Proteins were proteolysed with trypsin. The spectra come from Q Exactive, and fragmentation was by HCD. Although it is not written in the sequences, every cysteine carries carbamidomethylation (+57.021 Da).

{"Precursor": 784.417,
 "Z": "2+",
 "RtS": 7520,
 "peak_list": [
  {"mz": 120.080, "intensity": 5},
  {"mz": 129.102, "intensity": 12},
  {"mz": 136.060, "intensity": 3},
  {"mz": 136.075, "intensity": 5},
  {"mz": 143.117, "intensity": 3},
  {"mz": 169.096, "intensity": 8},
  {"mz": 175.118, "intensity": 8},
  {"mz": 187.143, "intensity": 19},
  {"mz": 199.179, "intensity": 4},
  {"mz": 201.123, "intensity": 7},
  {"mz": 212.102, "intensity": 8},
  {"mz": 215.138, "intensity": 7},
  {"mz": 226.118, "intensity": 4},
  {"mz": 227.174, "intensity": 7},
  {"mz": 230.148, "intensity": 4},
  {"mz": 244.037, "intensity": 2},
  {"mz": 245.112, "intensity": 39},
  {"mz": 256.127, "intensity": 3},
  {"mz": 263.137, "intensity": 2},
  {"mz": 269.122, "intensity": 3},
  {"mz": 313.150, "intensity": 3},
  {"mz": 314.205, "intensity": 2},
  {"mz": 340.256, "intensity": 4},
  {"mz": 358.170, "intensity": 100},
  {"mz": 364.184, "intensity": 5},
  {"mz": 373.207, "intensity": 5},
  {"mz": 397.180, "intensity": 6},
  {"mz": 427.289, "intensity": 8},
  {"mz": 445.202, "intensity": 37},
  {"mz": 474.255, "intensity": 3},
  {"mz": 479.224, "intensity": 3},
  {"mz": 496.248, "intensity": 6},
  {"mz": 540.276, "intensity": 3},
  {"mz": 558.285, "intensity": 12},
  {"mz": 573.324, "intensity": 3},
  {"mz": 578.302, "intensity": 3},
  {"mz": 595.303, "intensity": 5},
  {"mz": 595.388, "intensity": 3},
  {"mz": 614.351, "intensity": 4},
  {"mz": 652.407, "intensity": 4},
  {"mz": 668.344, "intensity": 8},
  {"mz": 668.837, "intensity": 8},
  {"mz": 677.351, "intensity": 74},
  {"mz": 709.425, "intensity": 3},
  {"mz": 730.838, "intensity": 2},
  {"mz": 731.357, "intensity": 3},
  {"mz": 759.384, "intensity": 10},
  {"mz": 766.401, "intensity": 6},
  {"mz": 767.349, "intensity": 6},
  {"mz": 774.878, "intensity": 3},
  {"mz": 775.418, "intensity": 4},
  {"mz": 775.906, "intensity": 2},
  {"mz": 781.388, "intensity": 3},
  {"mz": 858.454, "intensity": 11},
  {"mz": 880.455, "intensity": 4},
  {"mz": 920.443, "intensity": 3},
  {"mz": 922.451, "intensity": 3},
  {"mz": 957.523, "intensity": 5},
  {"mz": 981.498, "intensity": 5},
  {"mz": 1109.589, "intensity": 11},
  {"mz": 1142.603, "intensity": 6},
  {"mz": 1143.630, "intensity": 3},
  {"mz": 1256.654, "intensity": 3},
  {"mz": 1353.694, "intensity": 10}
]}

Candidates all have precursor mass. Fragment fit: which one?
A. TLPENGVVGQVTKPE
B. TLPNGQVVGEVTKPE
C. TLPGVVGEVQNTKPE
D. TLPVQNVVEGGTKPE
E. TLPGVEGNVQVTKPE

B, that is, TLPNGQVVGEVTKPE. Per candidate, the matched b and y ions number 8 for A, 12 for B, 7 for C, 7 for D and 8 for E.

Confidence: 0.99
Fragment matches: 187.143: a2; 215.138: b2; 245.112: y2; 269.122: PNG internal; 373.207: y3; 397.180: PNGQ internal; 474.255: y4; 496.248: PNGQV internal; 573.324: y5; 668.344: y13-H2O^2; 668.837: y13-NH3^2; 677.351: y13^2; 759.384: y7; 775.418: p-H2O^2; 775.906: p-NH3^2; 858.454: y8; 957.523: y9; 1142.603: y11; 1256.654: y12; 1353.694: y13